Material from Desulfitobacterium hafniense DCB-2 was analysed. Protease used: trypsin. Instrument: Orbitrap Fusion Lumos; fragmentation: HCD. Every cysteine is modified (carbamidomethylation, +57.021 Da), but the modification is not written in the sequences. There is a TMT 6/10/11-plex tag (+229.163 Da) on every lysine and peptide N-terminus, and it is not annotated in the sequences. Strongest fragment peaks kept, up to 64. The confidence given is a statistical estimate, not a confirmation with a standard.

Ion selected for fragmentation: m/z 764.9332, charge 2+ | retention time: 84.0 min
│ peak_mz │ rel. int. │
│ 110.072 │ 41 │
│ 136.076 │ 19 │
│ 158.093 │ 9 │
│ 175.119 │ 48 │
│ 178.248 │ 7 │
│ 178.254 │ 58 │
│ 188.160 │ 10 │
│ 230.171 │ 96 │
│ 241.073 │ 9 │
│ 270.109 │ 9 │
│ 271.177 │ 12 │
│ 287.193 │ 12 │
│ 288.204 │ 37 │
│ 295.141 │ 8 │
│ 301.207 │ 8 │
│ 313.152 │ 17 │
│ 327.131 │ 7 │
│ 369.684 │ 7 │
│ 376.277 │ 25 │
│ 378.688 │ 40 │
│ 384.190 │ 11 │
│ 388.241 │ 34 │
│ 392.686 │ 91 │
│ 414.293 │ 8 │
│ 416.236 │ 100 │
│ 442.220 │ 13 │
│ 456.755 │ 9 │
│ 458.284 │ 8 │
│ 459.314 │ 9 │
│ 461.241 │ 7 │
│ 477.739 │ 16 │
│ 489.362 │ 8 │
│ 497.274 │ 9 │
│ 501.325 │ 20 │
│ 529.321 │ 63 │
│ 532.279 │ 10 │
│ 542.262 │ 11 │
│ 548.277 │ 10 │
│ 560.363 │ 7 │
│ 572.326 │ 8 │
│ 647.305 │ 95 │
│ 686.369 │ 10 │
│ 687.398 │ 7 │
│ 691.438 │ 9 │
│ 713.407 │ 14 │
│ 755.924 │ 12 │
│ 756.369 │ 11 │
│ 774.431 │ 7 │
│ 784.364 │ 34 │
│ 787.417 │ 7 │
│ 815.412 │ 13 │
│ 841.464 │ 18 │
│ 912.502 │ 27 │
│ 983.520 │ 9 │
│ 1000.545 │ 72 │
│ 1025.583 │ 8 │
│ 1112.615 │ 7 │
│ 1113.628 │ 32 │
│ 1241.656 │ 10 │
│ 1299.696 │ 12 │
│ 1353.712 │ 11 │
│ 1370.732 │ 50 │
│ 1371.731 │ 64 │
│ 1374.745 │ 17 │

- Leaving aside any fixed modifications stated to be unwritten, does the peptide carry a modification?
  None.

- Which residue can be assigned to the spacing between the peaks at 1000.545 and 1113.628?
  Difference 113.083, in line with leucine or isoleucine (L/I) (residue mass 113.084).

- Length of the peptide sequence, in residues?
  A total of 12 residues.

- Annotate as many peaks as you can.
  158.093 → y1-NH3+
175.119 → y1+
230.171 → whole tag
271.177 → y2-NH3+
287.193 → b1+
288.204 → y2+
295.141 → internal-PSQ-H2O
313.152 → internal-PSQ
384.190 → internal-PSQA
388.241 → a2+
416.236 → b2+
497.274 → internal-PSQAL
501.325 → a3+
529.321 → b3+
713.407 → b5+
755.924 → p-H2O++
841.464 → b6+
912.502 → b7+
983.520 → y9-NH3+
1000.545 → y9+
1025.583 → b8+
1112.615 → b9+
1113.628 → y10+
1241.656 → b10+

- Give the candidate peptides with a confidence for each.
  GEIPSQALSEIR
Chance of being right: 99%

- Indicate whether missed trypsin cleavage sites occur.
  No site was missed.

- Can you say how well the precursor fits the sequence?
  By calculation the m/z is 764.9303, which means an error of +3.8 ppm.